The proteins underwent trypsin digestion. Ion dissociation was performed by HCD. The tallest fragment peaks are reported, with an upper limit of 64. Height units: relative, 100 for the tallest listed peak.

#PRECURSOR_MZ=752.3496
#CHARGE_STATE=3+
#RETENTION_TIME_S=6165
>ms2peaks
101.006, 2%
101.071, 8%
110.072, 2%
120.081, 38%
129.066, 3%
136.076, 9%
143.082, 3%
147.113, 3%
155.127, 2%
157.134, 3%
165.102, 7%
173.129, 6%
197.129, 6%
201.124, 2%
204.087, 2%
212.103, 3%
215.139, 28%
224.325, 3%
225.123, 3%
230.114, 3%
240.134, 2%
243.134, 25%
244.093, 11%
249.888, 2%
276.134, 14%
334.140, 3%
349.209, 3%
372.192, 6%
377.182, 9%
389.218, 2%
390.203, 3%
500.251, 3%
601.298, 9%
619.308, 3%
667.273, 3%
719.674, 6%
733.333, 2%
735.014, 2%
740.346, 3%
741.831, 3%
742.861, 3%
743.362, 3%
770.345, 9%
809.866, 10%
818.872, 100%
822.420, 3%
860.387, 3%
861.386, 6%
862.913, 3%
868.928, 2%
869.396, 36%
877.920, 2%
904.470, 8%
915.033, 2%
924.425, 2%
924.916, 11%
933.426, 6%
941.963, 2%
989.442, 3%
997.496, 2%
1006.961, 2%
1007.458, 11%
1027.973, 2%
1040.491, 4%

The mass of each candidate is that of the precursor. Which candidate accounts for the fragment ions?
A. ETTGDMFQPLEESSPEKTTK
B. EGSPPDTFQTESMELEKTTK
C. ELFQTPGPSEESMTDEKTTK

Best fit: C
Counting the matched b and y ions gives 2 for A, 2 for B and 13 for C.

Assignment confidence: 99%
Marked peaks:
101.071 Imm-Q
120.081 Imm-F
147.113 y1
212.103 QT-18 internal
215.139 a2
225.123 b2-18
230.114 QT internal
243.134 b2
276.134 FQ internal
349.209 y3
372.192 b3-18
377.182 FQT internal
389.218 LFQ internal
390.203 b3
500.251 b4-18
601.298 b5-18
619.308 b5
741.831 y13^2
770.345 y14^2
809.866 y15-18^2
818.872 y15^2
822.420 y7
860.387 y16-18^2
869.396 y16^2
924.425 y17-18^2
924.916 y17-17^2
933.426 y17^2
1006.961 y18^2
1040.491 y9